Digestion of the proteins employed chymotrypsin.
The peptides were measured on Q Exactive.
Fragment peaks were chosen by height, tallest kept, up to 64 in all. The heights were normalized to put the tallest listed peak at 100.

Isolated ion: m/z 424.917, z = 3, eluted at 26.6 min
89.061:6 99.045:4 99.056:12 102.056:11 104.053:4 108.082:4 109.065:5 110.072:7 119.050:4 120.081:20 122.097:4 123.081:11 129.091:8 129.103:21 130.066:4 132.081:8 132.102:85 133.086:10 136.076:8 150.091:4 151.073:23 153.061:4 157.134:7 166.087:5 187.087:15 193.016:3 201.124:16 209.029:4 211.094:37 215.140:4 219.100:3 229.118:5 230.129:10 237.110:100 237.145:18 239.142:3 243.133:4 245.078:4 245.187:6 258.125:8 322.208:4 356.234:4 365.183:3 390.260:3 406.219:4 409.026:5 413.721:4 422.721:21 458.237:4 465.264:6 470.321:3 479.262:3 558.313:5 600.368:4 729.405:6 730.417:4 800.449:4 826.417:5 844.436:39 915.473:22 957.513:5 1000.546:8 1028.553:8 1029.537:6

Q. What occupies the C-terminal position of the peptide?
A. L/I = leucine or isoleucine.

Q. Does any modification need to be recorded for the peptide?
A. No, none to report.

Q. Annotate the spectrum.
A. y1+ = 132.102, y2+ = 245.187, b3+ = 356.234, b5+ = 600.368, b6+ = 729.405, b7+ = 844.436, b7++ = 422.721, b8+ = 957.513, b8++ = 479.262, b9+ = 1028.553, b7-H2O+ = 826.417, b7-H2O++ = 413.721, Imm-E = 102.056, Imm-M = 104.053

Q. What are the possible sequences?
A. RKAMLEDIAIL
Probability correct: 99%

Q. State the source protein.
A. Chaperonin GroEL (groEL, A0A0K2G9S5), residues 284 to 294.